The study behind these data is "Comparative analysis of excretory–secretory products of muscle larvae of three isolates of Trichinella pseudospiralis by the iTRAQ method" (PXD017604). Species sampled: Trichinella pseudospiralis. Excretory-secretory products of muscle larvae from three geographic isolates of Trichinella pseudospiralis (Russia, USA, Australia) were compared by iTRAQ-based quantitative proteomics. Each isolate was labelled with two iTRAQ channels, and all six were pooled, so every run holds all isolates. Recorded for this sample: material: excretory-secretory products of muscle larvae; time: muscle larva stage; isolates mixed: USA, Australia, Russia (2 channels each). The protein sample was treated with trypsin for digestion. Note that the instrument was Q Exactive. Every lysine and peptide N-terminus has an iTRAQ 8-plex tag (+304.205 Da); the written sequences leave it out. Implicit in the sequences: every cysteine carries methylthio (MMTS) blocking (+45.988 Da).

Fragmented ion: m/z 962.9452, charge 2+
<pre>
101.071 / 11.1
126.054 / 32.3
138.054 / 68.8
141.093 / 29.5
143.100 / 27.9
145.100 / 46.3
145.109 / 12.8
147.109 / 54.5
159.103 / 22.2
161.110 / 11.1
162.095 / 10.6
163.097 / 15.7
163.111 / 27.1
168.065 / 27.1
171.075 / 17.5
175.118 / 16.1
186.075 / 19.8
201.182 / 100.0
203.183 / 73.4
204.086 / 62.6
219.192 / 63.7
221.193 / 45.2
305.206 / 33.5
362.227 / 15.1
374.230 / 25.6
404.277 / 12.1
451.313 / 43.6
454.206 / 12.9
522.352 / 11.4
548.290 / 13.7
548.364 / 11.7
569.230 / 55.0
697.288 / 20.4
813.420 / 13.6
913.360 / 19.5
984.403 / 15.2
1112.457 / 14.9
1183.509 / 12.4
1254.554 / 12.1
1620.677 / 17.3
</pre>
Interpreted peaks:
  101.071 Imm-Q
  451.313 y1
  454.206 b1
  522.352 y2
  569.230 b2
  697.288 b3
  813.420 y5
  913.360 b5
  984.403 b6
  1112.457 b7
  1183.509 b8
  1254.554 b9
Ranking: {"CDQSEAQAACAK": "99%"}
Chemical formula: C62[13C]14H129N21[15N]2O26S4; Precursor mass error: -0.7 ppm; Share of listed intensity explained: 21%; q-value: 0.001; Measured neutral mass: 1923.876 Da; Order not fixed by the main ion series: S4-E5